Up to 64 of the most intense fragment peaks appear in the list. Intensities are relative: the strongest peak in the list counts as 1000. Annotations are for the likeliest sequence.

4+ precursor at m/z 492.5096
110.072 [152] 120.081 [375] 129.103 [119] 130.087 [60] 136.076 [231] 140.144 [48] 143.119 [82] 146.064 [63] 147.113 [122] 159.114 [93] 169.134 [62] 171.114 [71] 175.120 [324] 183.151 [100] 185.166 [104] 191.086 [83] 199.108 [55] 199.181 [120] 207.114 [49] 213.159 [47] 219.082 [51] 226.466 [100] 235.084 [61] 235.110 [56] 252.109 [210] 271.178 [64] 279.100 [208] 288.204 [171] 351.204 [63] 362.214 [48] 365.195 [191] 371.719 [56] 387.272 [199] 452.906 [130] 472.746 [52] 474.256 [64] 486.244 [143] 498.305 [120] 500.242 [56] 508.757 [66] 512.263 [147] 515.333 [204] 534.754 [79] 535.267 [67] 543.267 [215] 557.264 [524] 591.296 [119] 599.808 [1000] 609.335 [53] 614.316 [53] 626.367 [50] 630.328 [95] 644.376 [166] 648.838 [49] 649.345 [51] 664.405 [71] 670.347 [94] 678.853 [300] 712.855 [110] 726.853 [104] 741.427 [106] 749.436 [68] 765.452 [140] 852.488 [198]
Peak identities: none made
Peptide matches: unassigned

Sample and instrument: Peptides were generated by digestion with trypsin. The experiment used HCD for fragmentation.